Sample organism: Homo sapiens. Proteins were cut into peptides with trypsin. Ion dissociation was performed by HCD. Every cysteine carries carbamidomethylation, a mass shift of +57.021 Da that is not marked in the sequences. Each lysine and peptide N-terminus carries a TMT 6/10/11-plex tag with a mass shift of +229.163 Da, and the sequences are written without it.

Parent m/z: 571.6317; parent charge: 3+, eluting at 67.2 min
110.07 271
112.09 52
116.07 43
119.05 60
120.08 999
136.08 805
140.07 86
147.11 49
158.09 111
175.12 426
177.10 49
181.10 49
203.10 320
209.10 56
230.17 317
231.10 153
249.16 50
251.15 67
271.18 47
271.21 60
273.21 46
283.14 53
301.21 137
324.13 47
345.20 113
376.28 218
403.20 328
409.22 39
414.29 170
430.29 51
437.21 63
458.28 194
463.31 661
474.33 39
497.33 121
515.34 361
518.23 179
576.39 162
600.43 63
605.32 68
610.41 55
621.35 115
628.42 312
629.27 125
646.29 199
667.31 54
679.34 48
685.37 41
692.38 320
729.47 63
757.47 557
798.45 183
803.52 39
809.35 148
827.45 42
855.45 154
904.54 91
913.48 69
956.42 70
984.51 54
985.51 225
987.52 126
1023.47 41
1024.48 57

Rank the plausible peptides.
AITLEFYQDGNGR, probability 99%

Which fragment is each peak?
112.09 (imm. R-NH3) | 120.08 (imm. F) | 136.08 (imm. Y) | 158.09 (y1-NH3) | 175.12 (y1) | 230.17 (whole tag) | 273.21 (a1) | 301.21 (b1) | 403.20 (y4) | 414.29 (b2) | 497.33 (b3-H2O) | 515.34 (b3) | 518.23 (y5) | 600.43 (a4) | 610.41 (b4-H2O) | 628.42 (b4) | 629.27 (y6-NH3) | 646.29 (y6) | 729.47 (a5) | 757.47 (b5) | 809.35 (y7) | 904.54 (b6) | 956.42 (y8)

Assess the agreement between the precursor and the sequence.
Error in ppm: 0.0 (calculated m/z 571.6317).

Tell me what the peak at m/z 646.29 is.
m/z 646.29 is assigned as y6, that is, the last 6 residues (QDGNGR), charge 1+.

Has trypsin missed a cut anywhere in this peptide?
Count: 0.